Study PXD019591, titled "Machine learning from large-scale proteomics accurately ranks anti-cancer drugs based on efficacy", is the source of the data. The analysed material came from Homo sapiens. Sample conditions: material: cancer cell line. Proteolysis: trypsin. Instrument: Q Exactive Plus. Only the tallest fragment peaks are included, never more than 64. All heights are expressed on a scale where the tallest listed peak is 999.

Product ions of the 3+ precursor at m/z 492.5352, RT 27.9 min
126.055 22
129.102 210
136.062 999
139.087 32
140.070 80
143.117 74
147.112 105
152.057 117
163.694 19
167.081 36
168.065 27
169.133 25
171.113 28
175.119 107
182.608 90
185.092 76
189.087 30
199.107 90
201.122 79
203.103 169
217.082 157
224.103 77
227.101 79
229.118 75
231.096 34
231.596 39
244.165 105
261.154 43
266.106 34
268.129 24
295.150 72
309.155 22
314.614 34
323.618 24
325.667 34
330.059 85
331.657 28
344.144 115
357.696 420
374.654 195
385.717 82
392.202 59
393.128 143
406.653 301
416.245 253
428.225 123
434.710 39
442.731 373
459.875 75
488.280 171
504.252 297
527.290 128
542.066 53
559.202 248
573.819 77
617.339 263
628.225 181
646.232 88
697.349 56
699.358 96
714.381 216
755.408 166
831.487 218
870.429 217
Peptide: S[Phospho]RSPSS[Phospho]PELNNK, 35%; else SRS[Phospho]PSS[Phospho]PELNNK, 30%; else S[Phospho]RS[Phospho]PSSPELNNK, 25%
The doubt is over which residue is modified.
Precursor neutral mass: 1474.584 Da
Ions assigned for the first candidate:
147.11 → y1
261.15 → y2
488.28 → y4
714.38 → y6
357.70 → y6 2+
129.10 → y1-H2O
697.35 → y6-NH3
392.20 → y7-H3PO4 2+
870.43 → y8-H3PO4
393.13 → b3-H2O
459.88 → parent-H3PO4 3+